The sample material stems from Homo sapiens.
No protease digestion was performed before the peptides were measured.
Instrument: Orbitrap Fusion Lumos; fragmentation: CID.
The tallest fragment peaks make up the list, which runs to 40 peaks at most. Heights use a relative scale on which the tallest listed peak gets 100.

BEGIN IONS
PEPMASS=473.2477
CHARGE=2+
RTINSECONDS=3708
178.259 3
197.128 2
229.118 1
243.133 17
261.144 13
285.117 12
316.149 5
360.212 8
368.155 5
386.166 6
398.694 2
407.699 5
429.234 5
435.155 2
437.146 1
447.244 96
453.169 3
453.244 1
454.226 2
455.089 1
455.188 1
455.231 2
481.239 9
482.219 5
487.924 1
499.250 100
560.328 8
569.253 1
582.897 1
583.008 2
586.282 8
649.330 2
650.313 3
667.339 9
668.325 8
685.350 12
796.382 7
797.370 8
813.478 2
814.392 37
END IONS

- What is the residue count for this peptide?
  Length: 9 residues.

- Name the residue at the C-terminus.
  It is leucine or isoleucine (L/I).

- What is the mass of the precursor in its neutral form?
  Result 944.481 Da; calc: (m/z − 1.00728) × 2.

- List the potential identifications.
  #1 EANAISVEL	99%

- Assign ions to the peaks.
  int(VE) at 229.118, y2-H2O at 243.133, y2 at 261.144, int(SVE) at 316.149, y3 at 360.212, b4-H2O at 368.155, b4 at 386.166, y4-H2O at 429.234, y4 at 447.244, b5-H2O at 481.239, b5-NH3 at 482.219, b5 at 499.250, y5 at 560.328, b6-NH3 at 569.253, b6 at 586.282, b7-H2O at 667.339, b7-NH3 at 668.325, b7 at 685.350, b8-H2O at 796.382, b8-NH3 at 797.370, b8 at 814.392

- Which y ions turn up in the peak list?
  y2, y3, y4 and y5.

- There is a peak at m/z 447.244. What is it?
  m/z 447.244: y4, the last 4 residues (SVEL), charge 1+.

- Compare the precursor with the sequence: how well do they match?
  That is an error of -0.7 ppm, since the calculated m/z is 473.2480.

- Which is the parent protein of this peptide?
  Kinesin-like protein KIF1A (KIF1A, Q12756), residues 735 to 743 (shared; other genes: 1).